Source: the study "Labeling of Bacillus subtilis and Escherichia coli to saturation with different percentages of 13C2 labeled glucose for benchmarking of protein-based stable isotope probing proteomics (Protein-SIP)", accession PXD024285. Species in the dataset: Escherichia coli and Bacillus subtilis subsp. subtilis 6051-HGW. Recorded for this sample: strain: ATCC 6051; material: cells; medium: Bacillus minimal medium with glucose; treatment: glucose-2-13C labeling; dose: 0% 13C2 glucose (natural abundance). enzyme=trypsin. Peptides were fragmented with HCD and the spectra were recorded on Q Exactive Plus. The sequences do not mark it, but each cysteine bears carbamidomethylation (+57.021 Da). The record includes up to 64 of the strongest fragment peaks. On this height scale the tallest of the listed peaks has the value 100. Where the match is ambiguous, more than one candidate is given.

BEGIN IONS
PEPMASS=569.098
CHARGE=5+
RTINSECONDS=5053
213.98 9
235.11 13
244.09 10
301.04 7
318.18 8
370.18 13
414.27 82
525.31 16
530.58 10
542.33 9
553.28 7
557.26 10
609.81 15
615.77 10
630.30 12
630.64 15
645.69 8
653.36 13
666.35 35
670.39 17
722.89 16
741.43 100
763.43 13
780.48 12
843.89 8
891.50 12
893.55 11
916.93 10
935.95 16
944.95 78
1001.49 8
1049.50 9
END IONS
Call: SPFGGGVHTPELHADSLEGLVAQQPGIK, probability 90%
Mods: none | Elemental formula: C126H197N35O40 | Monoisotopic mass: 2840.4457 Da | Share of listed intensity explained: 63% | Backbone bonds with an ion: 8 of 27 | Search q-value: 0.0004 | Protein match: Pyruvate dehydrogenase E1 component subunit beta (pdhB, P21882) | Position in protein: 117-144 | Protein's organism: Bacillus subtilis | Stretches of unproven order: S1-H8, T9-S16, L17-G19, P25-K28
Matched peaks:
- y4, 414.27
- y5, 542.33
- y6, 670.39
- y7, 741.43
- b8++, 370.18
- b16+++, 530.58
- b19++, 944.95
- b19+++, 630.30
- b20++, 1001.49
- y5-NH3, 525.31
- y6-NH3, 653.36
- b19-H2O++, 935.95
- b19+++ isotope, 630.64